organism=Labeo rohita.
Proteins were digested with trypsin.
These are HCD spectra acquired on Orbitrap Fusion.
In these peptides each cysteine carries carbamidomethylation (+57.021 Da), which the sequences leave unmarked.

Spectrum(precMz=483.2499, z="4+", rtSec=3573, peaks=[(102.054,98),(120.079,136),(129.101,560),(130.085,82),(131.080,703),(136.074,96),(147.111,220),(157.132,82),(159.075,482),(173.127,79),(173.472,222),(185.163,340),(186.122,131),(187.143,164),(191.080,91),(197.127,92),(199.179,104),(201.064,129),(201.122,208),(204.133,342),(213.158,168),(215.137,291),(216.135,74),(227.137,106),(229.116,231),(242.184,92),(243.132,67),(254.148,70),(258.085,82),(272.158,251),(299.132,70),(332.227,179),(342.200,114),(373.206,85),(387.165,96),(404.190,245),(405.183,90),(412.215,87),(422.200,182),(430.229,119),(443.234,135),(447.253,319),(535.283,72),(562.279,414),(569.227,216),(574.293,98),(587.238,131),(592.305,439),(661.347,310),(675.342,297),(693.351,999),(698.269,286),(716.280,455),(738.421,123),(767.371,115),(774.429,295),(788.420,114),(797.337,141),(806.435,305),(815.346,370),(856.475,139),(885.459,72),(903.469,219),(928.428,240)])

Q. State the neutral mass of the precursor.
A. 1928.970 Da, i.e. (m/z − 1.00728) × 4.

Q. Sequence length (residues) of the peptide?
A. Number of residues: 17.

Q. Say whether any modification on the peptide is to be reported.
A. Yes, the peptide carries deamidation on N14.

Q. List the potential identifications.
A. EERGDEVLVELVDN(deam)GKK
ID confidence: very high, 98%
Lower-ranked matches: n/a

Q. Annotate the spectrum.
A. y1-H2O 129.101 | b6 716.280 | y5 562.279 | b7 815.346 | y4 447.253 | y6 661.347 | y7 774.429 | b6-H2O 698.269 | b8 928.428 | y1 147.111 | y8 903.469 | b5-H2O 569.227 | y3 332.227 | b7-H2O 797.337 | y8-H2O(2+) 443.234 | b5 587.238 | y4-NH3 430.229 | EVL internal 342.200 | a1 102.054 | y1-NH3 130.085 | y8-H2O 885.459

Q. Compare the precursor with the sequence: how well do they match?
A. Computed m/z 483.2496, giving +0.7 ppm error.

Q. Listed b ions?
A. b5, b6, b7 and b8.

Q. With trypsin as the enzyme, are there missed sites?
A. 2 (after R3 and K16).

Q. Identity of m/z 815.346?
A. It is b7 at m/z 815.346: the first 7 residues (EERGDEV), charge 1+.